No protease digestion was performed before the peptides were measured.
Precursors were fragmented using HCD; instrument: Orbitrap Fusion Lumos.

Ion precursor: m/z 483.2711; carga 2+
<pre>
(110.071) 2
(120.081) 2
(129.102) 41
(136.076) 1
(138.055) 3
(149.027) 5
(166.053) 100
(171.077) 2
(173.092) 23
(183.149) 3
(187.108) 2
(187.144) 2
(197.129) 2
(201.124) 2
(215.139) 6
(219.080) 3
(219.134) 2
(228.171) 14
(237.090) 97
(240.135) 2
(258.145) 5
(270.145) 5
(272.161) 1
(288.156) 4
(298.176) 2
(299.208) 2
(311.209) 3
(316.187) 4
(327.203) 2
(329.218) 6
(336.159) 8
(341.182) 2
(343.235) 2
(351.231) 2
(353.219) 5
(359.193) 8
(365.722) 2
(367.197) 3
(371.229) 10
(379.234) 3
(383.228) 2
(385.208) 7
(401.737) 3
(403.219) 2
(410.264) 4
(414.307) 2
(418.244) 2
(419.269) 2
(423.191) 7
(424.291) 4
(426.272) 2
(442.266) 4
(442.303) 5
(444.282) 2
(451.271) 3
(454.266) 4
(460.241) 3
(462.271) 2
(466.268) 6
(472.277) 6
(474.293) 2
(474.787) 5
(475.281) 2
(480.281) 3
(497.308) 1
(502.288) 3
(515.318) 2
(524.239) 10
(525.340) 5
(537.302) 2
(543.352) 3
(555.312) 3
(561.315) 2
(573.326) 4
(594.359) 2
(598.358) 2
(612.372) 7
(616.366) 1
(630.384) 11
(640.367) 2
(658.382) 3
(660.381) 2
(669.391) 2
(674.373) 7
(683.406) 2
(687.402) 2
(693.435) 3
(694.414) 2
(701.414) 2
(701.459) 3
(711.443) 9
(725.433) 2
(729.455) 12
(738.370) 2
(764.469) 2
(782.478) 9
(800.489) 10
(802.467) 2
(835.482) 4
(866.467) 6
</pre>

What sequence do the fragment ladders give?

Converting the precursor at m/z 483.2711 (2+) to neutral mass gives 964.528 Da.

y fragments, read from the C-terminus, starting with one water and one proton (19.018):
y1 166.053: +147.035 = M(+15.99)
y2 237.090: +71.037 = A
y3 336.159: +99.069 = V
y4 423.191: +87.032 = S
y5 524.239: +101.048 = T
y7 738.370: +214.131 = a gap (could be L/I + T, in either order)
y8 866.467: +128.097 = K
From the final y ion to the whole peptide (MH+): 99.07 = V

b ions read from the N-terminal end; the starting point is a proton (1.007):
b2 228.171: +227.164 = a gap (could be K + V, in either order)
b3 329.218: +101.047 = T
b4 442.303: +113.085 = L/I
b5 543.352: +101.049 = T
b6 630.384: +87.032 = S
b7 729.455: +99.071 = V
b8 800.489: +71.034 = A
What is left from the last b ion to MH+ less water: 147.04 = M(+15.99)

Record: peptide VKTITSVAM(ox), matched; mass 964.526 Da, calculated. The steps do not tell L from I, so the letters chosen there are not shown by the ladders.

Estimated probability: 99%
What each peak is:
| m/z | ion |
|---|---|
| 166.053 | y1 |
| 237.090 | y2 |
| 336.159 | y3 |
| 423.191 | y4 |
| 524.239 | y5 |
| 738.370 | y7 |
| 866.467 | y8 |
| 228.171 | b2 |
| 329.218 | b3 |
| 442.303 | b4 |
| 543.352 | b5 |
| 630.384 | b6 |
| 729.455 | b7 |
| 800.489 | b8 |
| 173.092 | y2-CH4SO |
| 219.080 | y2-H2O |
| 272.161 | y3-CH4SO |
| 359.193 | y4-CH4SO |
| 460.241 | y5-CH4SO |
| 573.326 | y6-CH4SO |
| 674.373 | y7-CH4SO |
| 802.467 | y8-CH4SO |
| 311.209 | b3-H2O |
| 424.291 | b4-H2O |
| 525.340 | b5-H2O |
| 612.372 | b6-H2O |
| 711.443 | b7-H2O |
| 782.478 | b8-H2O |
| 414.307 | a4 |
| 701.459 | a7 |
| 451.271 | p-CH4SO²⁺ |
| 187.108 | int SV |
| 187.144 | int TI-CO |
| 197.129 | int TI-H2O |
| 215.139 | int TI |
| 240.135 | int SVA-H2O |
| 258.145 | int SVA |
| 270.145 | int TSV-H2O |
| 288.156 | int TSV |
| 298.176 | int TIT-H2O |
| 316.187 | int TIT |
| 343.235 | int KTI |
| 403.219 | int TITS |
| 444.282 | int KTIT |